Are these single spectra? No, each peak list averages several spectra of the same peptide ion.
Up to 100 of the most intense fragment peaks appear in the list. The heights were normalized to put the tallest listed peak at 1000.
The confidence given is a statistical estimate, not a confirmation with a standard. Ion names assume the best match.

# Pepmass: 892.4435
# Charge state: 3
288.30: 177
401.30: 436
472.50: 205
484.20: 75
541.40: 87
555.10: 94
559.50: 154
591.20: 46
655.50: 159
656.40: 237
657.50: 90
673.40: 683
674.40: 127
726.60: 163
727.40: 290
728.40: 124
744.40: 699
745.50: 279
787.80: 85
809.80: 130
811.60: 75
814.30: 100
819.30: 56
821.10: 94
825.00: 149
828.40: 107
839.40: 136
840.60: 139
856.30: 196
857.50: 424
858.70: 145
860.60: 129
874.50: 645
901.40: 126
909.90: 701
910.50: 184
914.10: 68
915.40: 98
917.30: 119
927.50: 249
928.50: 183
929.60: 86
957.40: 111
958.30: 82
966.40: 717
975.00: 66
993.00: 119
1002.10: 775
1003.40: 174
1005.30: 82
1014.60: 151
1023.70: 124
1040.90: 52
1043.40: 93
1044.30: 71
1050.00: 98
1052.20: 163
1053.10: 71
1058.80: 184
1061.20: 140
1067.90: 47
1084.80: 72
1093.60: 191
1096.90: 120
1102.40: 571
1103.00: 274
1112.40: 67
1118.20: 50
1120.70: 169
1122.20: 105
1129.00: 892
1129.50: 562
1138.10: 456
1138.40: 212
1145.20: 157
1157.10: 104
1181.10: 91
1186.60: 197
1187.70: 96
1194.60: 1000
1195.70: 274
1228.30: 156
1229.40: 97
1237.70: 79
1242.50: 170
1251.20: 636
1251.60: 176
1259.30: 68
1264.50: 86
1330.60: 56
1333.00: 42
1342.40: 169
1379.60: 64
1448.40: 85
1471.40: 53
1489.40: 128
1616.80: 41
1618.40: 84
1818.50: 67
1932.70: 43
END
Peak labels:
  288.30 y2
  401.30 y3
  484.20 b5
  541.40 y5-H2O
  559.50 y5
  656.40 y6-NH3
  657.50 y6-NH3 isotope
  673.40 y6
  674.40 y6 isotope
  727.40 b8
  728.40 b8 isotope
  744.40 y7
  809.80 b16^2
  828.40 b9
  857.50 y8
  874.50 b17^2
  909.90 b18^2
  927.50 b10
  957.40 b19-H2O^2
  966.40 b19^2
  975.00 y18^2
  993.00 b20-H2O^2
  1002.10 b20^2
  1050.00 b21-H2O^2
  1052.20 y20-H2O^2
  1061.20 y20^2
  1093.60 b22-H2O^2
  1096.90 y21^2
  1102.40 b22^2
  1129.00 b23-H2O^2
  1138.10 b23^2
  1145.20 y22-H2O^2
  1186.60 y11
  1187.70 y11 isotope
  1194.60 b24^2
  1251.20 b25^2
  1616.80 y15-NH3
Candidate: LALADAGDTVDDANFEEALANSAILR
Match confidence: very strong, 99%
Monoisotopic mass: 2674.3086 Da
Intensity explained: 60%
Protein match: Putative leucine--tRNA ligase, cytoplasmic (lrs1, Q10490)
Organism: Schizosaccharomyces pombe
Order not fixed by the main ion series: L1-D5, G7-D8, D11-F15

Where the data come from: The sample was obtained from Schizosaccharomyces pombe. Which fragmentation method? CID. MS2 resolution: low (0.5 m/z tolerance).